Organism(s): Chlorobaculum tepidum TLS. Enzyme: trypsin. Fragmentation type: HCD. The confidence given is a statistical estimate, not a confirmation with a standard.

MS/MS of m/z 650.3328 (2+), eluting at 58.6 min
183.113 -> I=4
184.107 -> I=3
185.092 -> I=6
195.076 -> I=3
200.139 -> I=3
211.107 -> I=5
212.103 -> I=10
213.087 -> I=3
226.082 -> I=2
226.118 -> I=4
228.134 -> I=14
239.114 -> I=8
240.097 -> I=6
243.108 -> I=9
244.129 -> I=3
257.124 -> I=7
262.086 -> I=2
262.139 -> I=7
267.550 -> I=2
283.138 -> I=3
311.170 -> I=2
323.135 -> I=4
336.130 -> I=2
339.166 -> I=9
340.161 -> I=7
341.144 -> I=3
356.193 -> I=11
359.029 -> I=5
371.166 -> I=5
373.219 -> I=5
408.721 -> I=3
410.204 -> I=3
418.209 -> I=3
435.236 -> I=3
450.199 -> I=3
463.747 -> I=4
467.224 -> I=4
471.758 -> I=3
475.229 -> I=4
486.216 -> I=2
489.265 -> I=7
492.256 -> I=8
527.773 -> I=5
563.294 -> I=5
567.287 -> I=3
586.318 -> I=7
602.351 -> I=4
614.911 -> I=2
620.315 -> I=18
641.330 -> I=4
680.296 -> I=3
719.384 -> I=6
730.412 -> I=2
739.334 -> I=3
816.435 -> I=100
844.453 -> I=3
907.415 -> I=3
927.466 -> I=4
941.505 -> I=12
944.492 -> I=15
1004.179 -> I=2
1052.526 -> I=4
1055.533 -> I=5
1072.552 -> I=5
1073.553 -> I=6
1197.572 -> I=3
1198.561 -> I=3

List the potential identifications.
QTEPNQINIDK
Certainty: near certain
Competing matches: none close

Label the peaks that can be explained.
212.103,b2-H2O
213.087,b2-NH3
244.129,y2-H2O
262.139,y2
341.144,b3-H2O
489.265,y4
602.351,y5
641.330,precursor-H2O^2+
680.296,b6-H2O
730.412,y6
844.453,y7
941.505,y8
Another precursor seems to contribute: LNQQPVGAGPYR, 2+, precursor 650.34. Ions: b2 228.134, b3 356.193, y3 435.236, y4 492.256, y5 563.294, y6 620.315, y7 719.384, y8 816.435, y9 944.492, y10 1072.552